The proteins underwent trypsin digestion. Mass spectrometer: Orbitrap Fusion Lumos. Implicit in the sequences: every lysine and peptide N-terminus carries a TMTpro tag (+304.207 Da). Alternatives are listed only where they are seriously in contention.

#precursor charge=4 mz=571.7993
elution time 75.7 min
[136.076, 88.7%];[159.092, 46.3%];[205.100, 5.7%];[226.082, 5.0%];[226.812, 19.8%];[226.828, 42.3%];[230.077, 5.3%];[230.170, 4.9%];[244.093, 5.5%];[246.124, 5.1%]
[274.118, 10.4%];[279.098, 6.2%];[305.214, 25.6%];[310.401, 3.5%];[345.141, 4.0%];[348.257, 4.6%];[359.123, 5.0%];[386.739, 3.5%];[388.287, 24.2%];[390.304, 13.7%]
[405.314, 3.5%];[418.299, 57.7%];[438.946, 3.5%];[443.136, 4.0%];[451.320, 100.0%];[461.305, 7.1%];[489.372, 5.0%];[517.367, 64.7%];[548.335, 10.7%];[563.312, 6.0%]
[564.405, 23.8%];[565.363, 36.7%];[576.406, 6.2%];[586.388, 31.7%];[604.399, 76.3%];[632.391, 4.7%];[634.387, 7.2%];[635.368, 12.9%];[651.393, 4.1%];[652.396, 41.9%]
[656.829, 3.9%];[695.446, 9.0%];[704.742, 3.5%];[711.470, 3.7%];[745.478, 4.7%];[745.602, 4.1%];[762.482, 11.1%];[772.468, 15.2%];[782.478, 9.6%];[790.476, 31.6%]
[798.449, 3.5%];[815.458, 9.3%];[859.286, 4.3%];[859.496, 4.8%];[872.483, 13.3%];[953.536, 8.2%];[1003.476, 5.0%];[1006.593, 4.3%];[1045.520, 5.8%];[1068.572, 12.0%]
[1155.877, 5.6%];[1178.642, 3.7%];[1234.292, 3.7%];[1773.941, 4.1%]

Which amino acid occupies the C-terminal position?
Lysine [K].

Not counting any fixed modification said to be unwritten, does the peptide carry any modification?
Nope.

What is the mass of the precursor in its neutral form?
In daltons, 2283.168, from (m/z − 1.00728) × 4.

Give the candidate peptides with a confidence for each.
LVSWYDNETGYSNK (confident)

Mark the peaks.
451.320 y1, 565.363 y2, 652.396 y3, 815.458 y4, 872.483 y5, 418.299 b1, 517.367 b2, 604.399 b3, 790.476 b4, 953.536 b5, 1068.572 b6, 548.335 y2-NH3, 634.387 y3-H2O, 635.368 y3-NH3, 586.388 b3-H2O, 772.468 b4-H2O, 390.304 a1, 489.372 a2, 576.406 a3, 762.482 a4, 226.082 int. NE-H2O, 230.077 int. DN, 244.093 int. NE, 246.124 int. SW-CO, 274.118 int. SW, 279.098 int. YD, 345.141 int. NET, 359.123 int. DNE, 136.076 Imm-Y, 159.092 Imm-W, 305.214 tag ion

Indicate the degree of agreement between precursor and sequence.
+0.5 ppm, based on a calculated m/z of 571.7990.

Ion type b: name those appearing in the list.
b1, b2, b3, b4, b5 and b6.

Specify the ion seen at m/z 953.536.
m/z 953.536 is identified as b5, representing the first 5 residues (LVSWY), charge 1+.

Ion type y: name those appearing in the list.
y1, y2, y3, y4 and y5.